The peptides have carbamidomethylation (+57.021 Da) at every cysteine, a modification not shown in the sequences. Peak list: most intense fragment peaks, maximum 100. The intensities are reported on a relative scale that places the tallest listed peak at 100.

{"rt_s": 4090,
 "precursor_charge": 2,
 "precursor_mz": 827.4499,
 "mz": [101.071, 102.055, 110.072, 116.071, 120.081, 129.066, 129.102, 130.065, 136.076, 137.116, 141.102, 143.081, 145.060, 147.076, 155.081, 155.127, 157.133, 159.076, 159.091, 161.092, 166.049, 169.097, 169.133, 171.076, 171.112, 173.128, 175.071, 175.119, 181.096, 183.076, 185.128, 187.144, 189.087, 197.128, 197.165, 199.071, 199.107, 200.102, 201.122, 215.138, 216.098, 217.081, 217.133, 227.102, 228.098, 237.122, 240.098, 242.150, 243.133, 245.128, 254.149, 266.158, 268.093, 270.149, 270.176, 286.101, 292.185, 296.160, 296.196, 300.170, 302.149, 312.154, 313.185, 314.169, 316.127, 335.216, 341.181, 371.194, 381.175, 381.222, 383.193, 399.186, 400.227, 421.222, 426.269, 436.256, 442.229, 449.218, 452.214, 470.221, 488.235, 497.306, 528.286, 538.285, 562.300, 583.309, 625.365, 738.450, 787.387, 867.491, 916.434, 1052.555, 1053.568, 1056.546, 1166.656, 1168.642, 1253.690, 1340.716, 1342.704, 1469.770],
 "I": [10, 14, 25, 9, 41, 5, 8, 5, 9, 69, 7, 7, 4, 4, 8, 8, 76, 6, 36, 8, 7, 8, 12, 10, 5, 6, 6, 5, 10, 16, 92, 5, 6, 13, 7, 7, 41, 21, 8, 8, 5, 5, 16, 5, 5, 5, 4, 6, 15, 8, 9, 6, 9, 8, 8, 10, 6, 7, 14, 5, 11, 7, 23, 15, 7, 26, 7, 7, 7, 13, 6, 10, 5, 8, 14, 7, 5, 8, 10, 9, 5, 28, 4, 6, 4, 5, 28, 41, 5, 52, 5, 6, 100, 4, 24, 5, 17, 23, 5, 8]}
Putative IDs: {"ALESSLWELQALQR(+10)": 0.90}
PTMs: a heavy SILAC label on R14; Calculated mass: 1652.8761 Da; Precursor error: +5.5 ppm; Matched intensity: 55%; Source protein: Nucleolar complex protein 4 homolog (NOC4L, Q9BVI4); Location: 430-443; Protein's organism: Homo sapiens; Neutral mass: 1652.885 Da
Fragment annotation: imm(Q) 101.071 | imm(E) 102.055 | internal SS-CO 147.076 | a2 157.133 | imm(W) 159.091 | internal SL-CO 173.128 | internal SS 175.071 | b2 185.128 | internal ES-CO 189.087 | internal ES-H2O 199.071 | internal QA 200.102 | internal SL 201.122 | internal LE-CO 215.138 | internal ES 217.081 | internal LQ 242.150 | internal LE 243.133 | b3-H2O 296.160 | internal LW 300.170 | y2 313.185 | b3 314.169 | internal WE 316.127 | internal ELQ 371.194 | b4-H2O 383.193 | y3 426.269 | internal ELQA 442.229 | b5-H2O 470.221 | b5 488.235 | y4 497.306 | b6-H2O 583.309 | y5 625.365 | y6 738.450 | b7 787.387 | y7 867.491 | b8 916.434 | y8 1053.568 | y9 1166.656 | y10 1253.690 | y11 1340.716 | b13 1469.770

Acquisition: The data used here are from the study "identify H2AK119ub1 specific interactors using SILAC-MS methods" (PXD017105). The sample analysed here came from Homo sapiens. Digest: trypsin. Data were collected with HCD fragmentation on Q Exactive.